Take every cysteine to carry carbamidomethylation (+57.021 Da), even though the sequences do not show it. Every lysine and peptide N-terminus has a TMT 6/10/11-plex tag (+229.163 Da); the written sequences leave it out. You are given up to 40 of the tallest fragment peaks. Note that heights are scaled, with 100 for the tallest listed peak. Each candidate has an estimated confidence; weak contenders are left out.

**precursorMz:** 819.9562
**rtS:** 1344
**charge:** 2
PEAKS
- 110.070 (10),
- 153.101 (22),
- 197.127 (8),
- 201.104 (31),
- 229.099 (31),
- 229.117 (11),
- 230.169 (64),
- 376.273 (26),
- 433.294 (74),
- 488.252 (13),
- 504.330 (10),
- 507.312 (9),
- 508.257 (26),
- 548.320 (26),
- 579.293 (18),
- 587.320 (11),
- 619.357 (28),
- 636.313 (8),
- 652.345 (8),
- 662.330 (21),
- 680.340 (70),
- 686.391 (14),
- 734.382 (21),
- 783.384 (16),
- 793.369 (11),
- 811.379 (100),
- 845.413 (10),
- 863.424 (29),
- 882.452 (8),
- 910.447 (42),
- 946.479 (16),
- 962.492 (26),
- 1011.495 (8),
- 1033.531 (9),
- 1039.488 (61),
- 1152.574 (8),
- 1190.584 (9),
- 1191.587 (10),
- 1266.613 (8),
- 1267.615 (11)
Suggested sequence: EEVVFEAVMK
Probability correct: 90%
Alternative assignments: none found
Molecular formula: C69[13C]8H125N13[15N]2O21S
Theoretical neutral mass: 1637.9104 Da
Precursor mass error: -7.7 ppm
Matched intensity: 18%
Peak identities:
230.169,whole tag
376.273,y1
962.492,b6
686.391,b4
488.252,b2
587.320,b3
1033.531,b7
507.312,y2

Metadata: Digestion protease: trypsin. Fragmentation technique: HCD.